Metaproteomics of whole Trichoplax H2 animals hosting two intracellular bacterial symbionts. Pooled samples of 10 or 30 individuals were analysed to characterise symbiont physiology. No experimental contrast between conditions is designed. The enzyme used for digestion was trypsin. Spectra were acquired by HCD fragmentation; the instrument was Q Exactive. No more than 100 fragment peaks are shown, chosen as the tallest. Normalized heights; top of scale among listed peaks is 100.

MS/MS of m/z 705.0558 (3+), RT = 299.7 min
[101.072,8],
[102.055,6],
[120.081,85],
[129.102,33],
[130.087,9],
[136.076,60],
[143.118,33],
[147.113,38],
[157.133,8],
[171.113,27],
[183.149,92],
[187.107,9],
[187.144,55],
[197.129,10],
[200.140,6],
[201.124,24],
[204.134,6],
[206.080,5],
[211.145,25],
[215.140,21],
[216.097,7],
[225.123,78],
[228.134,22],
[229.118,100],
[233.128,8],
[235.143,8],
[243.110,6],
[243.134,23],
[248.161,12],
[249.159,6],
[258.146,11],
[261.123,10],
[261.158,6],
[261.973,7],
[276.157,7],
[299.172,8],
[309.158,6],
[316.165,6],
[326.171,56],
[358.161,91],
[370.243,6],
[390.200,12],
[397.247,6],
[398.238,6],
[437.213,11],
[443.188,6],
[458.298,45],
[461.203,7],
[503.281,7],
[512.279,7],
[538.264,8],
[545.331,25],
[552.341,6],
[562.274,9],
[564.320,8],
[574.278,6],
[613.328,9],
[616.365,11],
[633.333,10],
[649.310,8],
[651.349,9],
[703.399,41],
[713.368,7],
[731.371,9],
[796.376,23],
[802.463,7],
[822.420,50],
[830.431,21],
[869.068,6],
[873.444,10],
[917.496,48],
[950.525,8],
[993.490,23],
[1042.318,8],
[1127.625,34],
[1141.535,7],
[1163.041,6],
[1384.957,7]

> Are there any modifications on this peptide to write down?
Negative.

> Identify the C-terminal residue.
It is lysine (K).

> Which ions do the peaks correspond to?
| m/z | ion |
|---|---|
| 147.113 | y1 +K |
| 248.161 | y2 +T |
| 458.298 | y4 +PL |
| 545.331 | y5 +S |
| 616.365 | y6 +A |
| 703.399 | y7 +S |
| 802.463 | y8 +V |
| 917.496 | y9 +D |
| 1127.625 | y11 +PI |
| 564.320 | y11²⁺ |
| 171.113 | b2 +AV |
| 299.172 | b4 +AG |
| 398.238 | b5 +V |
| 512.279 | b6 +N |
| 613.328 | b7 +T |
| 873.444 | b9 +PY |
| 129.102 | y1-H2O |
| 130.087 | y1-NH3 |
| 143.118 | a2 |
| 370.243 | a5 |
| 228.134 | internal-VAG |
| 258.146 | internal-VSA |
| 326.171 | internal-PID |
| 136.076 | imm Y |

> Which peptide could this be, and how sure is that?
AVAGVNTPYIPIDVSASPLTK [very high, 99%]

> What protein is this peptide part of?
AB hydrolase-1 domain-containing protein (TRIADDRAFT_64238, B3S705, Trichoplax adhaerens), residues 354 to 374.

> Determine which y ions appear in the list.
y1, y2, y4, y5, y6, y7, y8, y9 and y11.

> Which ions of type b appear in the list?
b2, b4, b5, b6, b7 and b9.

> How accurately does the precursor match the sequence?
Computed m/z 705.0562, giving -0.5 ppm error.